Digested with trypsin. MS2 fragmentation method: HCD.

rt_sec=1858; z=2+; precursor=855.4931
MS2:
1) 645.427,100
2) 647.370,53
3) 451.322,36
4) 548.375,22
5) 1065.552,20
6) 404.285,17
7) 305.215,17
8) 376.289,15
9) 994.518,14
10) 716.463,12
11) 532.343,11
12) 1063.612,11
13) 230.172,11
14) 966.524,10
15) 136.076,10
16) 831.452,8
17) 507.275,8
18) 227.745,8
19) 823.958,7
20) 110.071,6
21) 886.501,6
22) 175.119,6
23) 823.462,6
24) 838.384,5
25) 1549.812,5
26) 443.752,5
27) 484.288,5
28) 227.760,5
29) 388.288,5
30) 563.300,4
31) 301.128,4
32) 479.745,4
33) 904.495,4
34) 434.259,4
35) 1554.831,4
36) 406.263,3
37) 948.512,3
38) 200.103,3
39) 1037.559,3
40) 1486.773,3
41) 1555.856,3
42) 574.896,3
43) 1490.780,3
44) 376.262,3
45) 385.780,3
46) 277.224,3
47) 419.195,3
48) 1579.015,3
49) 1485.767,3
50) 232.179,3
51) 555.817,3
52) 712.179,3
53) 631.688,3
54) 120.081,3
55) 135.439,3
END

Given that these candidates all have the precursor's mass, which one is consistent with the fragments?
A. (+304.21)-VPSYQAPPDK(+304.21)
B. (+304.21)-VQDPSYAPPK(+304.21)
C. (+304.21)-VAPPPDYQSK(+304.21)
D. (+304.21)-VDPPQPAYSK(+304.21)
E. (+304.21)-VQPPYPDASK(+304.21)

The peptide is (+304.21)-VQDPSYAPPK(+304.21) (B). b and y ions matched: 2 for A, 11 for B, 2 for C, 2 for D and 3 for E.

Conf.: 99%
Annotated peaks:
imm. Y	136.076
intact tag	305.215
a1	376.289
b1	404.285
int. PSYA	419.195
y1	451.322
b2	532.343
y2	548.375
y3	645.427
b3	647.370
y4	716.463
b5	831.452
a6	966.524
b6	994.518
a7	1037.559
y7	1063.612
b7	1065.552